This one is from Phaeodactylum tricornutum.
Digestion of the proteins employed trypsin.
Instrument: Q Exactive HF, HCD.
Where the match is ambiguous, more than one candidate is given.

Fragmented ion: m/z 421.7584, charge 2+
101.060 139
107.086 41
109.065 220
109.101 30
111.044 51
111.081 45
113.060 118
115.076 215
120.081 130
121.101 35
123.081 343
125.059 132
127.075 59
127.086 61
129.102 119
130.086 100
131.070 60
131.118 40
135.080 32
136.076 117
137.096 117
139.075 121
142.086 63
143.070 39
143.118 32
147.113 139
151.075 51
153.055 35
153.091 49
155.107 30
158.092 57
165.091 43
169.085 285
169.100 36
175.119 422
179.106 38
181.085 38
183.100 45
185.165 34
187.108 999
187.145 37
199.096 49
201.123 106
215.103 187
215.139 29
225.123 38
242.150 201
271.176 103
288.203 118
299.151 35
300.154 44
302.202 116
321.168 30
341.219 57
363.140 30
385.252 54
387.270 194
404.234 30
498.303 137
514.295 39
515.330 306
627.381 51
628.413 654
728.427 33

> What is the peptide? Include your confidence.
DVLQVLR (probable, 95%)

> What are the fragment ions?
y1+ at 175.119; y2+ at 288.203; y3+ at 387.270; y4+ at 515.330; y5+ at 628.413; b2+ at 215.103; y1-NH3+ at 158.092; y2-NH3+ at 271.176; y4-NH3+ at 498.303; a2+ at 187.108; internal-LQ at 242.150; internal-VLQ at 341.219

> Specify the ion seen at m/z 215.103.
m/z 215.103 = b2+; the first 2 residues (DV), charge 1+.